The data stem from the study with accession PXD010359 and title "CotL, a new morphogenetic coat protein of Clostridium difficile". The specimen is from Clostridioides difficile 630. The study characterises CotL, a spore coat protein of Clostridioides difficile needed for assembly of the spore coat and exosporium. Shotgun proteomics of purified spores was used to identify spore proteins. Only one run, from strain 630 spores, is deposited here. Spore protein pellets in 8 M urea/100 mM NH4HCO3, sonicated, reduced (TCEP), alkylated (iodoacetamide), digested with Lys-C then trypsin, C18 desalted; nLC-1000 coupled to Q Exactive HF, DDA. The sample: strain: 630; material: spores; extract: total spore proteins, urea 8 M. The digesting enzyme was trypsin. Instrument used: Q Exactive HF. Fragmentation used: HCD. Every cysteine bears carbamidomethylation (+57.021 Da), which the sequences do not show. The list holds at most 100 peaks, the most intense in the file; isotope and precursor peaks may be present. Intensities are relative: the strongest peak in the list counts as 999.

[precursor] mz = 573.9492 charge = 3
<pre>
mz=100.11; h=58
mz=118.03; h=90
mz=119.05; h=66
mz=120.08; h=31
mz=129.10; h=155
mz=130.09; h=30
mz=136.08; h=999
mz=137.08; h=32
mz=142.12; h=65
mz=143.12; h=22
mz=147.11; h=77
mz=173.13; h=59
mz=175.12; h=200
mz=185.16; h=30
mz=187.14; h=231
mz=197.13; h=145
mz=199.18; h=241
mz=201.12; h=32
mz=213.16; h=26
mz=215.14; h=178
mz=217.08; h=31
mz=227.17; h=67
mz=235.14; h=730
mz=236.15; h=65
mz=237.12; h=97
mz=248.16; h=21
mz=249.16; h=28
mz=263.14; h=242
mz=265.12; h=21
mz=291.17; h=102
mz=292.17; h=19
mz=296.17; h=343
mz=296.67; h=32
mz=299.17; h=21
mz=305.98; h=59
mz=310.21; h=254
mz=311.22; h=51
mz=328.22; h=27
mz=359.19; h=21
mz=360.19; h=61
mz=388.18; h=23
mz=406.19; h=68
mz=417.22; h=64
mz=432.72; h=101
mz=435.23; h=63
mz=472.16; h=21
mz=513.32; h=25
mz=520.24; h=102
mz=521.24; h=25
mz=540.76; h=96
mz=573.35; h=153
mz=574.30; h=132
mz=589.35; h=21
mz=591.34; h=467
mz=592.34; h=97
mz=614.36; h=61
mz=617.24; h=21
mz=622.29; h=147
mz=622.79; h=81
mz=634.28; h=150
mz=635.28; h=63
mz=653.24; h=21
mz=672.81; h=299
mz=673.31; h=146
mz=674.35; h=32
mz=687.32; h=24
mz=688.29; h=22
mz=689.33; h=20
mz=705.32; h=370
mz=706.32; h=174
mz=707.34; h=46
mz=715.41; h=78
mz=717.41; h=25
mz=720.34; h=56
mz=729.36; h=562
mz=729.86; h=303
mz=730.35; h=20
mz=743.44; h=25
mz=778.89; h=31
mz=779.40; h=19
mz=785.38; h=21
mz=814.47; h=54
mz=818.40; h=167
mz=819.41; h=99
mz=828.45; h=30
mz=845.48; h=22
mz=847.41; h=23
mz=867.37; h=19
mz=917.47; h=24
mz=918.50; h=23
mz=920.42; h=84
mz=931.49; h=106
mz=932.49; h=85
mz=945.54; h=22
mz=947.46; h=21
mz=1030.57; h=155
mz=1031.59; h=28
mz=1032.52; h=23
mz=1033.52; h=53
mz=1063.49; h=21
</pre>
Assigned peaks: 136.08 [immonium Y], 235.14 [a2], 729.36 [y12++], 591.34 [y4], 296.17 [y4++], 729.86 [y12++ iso1], 672.81 [y11++], 263.14 [b2], 187.14 [int. IT-CO], 175.12 [y1], 215.14 [int. IT], 622.29 [y10++], 673.31 [y11++ iso1], 197.13 [int. IT-H2O], 432.72 [y7++], 592.34 [y4 iso1], 237.12 [int. TY-CO], 540.76 [y9++], 622.79 [y10++ iso1], 236.15 [a2 iso1], 417.22 [int. PYR], 137.08 [immonium Y iso1], 296.67 [y4++ iso1], 778.89 [y13++], 217.08 [int. SE], 185.16 [int. VI-CO], 213.16 [int. VI], 847.41 [y7-NH3], 265.12 [int. TY], 730.35 [y12++ iso2], 689.33 [y5-NH3]
First choice: YVITYSEGTDPYRR
Est. probability: 0.99
Calculated monoisotopic mass: 1718.8264 Da
Precursor mass error: -0.4 ppm
Intensity explained: 56%
Bonds covered: 8 of 13
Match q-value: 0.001
From protein: RNA-binding protein KhpB (jag, Q181S9)
Position in protein: 189-202